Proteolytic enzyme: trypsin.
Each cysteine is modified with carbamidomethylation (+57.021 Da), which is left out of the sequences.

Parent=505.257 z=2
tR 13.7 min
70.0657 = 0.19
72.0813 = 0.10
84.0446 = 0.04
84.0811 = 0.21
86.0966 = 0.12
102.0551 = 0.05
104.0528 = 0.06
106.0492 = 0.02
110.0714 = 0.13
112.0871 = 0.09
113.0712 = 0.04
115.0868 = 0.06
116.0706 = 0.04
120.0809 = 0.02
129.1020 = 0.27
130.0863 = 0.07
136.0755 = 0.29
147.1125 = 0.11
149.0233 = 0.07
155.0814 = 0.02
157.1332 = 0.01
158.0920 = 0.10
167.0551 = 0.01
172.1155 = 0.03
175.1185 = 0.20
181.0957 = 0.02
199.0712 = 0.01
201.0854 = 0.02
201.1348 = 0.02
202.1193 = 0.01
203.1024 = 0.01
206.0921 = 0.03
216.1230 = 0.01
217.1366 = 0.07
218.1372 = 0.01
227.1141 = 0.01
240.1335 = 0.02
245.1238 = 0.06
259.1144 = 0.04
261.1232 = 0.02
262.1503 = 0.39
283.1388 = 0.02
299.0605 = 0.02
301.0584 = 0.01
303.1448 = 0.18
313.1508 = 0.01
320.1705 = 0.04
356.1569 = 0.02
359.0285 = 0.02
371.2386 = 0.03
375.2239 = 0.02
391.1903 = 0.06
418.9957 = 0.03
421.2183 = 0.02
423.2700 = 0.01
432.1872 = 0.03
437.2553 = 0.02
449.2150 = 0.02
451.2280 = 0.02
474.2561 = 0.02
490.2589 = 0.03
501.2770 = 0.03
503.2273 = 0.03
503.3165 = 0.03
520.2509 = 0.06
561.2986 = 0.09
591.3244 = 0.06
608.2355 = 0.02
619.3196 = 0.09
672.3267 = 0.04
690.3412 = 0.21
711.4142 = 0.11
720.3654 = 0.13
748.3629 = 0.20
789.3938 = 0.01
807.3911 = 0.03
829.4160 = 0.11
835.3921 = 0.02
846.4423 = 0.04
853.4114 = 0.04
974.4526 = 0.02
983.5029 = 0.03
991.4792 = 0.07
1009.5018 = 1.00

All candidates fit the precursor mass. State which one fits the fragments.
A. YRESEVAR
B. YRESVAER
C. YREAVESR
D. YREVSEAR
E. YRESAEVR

C = YREAVESR. Matched b and y fragment ions: 7 for A, 7 for B, 13 for C, 7 for D and 7 for E.

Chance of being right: 99%
What each peak is: 72.0813 immonium V | 84.0446 immonium E-H2O | 102.0551 immonium E | 112.0871 immonium R-NH3 | 136.0755 immonium Y | 158.0920 y1-NH3 | 175.1185 y1 | 245.1238 y2-NH3 | 262.1503 y2 | 303.1448 b2-NH3 | 320.1705 b2 | 391.1903 y3 | 421.2183 a3 | 432.1872 b3-NH3 | 449.2150 b3 | 490.2589 y4 | 503.2273 b4-NH3 | 520.2509 b4 | 561.2986 y5 | 591.3244 a5 | 619.3196 b5 | 672.3267 y6-H2O | 690.3412 y6 | 720.3654 a6 | 748.3629 b6 | 829.4160 y7-NH3 | 835.3921 b7 | 846.4423 y7 | 1009.5018 p